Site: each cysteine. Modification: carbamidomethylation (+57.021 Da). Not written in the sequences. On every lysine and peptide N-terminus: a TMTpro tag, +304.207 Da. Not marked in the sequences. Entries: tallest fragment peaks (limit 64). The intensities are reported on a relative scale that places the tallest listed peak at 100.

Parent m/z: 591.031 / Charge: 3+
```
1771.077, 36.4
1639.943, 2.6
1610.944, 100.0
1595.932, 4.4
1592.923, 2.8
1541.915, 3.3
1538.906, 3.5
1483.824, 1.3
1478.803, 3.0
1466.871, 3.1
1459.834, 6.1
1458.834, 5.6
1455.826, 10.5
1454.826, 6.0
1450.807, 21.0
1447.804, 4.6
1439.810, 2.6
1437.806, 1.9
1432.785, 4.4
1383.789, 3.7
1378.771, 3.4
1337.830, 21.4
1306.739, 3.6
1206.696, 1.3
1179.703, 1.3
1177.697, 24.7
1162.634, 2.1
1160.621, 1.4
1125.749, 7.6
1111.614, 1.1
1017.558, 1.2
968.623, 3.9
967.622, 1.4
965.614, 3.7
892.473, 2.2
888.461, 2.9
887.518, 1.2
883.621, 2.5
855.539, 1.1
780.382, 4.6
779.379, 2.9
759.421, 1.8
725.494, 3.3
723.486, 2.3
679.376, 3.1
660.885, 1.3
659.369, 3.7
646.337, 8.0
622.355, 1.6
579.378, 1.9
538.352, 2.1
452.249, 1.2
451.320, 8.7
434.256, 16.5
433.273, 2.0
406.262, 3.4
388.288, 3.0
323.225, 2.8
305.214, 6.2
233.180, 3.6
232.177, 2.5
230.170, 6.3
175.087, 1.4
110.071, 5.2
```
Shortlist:
#1 EPDLEKK	0.99
PTMs: only the fixed ones
Calculated monoisotopic mass: 1770.0709 Da
Matched intensity: 28%
Measured neutral mass: 1770.071 Da
Order not shown by the fragments: P2-D3
Marked peaks: intact tag 305.214, a1 406.262, b1 434.256, y1 451.320, b3 646.337, b6++ 660.885, b4 759.421, y2 883.621, b5 888.461, y4 1125.749, y6 1337.830, p 1771.077

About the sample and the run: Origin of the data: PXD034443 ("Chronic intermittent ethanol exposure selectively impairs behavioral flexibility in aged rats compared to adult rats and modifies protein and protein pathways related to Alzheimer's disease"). Sampled organism(s): Rattus norvegicus. Sample details: material: hippocampus; time: aged (70 weeks old at start); tmt mix: ethanol gavage and water gavage rats; fraction: 23. The protease used was trypsin. The measurements were made on Q Exactive HF.